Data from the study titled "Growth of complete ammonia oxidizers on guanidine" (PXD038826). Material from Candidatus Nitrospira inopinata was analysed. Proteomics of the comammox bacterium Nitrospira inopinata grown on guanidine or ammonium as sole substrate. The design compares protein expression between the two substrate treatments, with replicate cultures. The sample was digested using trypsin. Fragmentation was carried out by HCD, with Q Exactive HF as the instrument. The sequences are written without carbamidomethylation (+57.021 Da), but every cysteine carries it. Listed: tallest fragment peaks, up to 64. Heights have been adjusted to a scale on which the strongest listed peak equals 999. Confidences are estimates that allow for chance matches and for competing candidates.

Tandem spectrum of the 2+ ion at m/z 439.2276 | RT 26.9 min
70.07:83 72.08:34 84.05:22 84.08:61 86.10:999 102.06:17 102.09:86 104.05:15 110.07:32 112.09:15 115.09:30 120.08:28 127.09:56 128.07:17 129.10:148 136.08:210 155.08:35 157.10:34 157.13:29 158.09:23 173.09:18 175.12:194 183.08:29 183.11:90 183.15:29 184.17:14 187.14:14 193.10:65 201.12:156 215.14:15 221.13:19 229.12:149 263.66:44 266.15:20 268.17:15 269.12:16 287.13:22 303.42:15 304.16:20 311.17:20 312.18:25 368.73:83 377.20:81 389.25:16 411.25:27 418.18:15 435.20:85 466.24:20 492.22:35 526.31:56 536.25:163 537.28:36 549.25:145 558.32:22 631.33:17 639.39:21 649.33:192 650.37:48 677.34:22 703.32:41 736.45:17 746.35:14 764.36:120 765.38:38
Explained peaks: y1 +R at 175.12, y2 +E at 304.16, y3 +M at 435.20, y4 +T at 536.25, y5 +L at 649.33, y6 +D at 764.36, b2 +LD at 229.12, y1-NH3 at 158.09, y2-NH3 at 287.13, y3-NH3 at 418.18, y5-H2O at 631.33, y6-H2O at 746.35, a2 at 201.12, internal LT-CO at 187.14, internal LT at 215.14, imm(E-H2O) at 84.05, imm(L/I) at 86.10, imm(E) at 102.06, imm(M) at 104.05, imm(R-NH3) at 112.09
Matches: {"LDLTMER": "99%"}
Modified residues: none
Calculated mass: 876.4375 Da
Explained intensity: 53%
Protein match: Uncharacterized protein (NITINOP_0677, A0A0S4KTF0)
Species: Candidatus Nitrospira
Order not fixed by the main ion series: none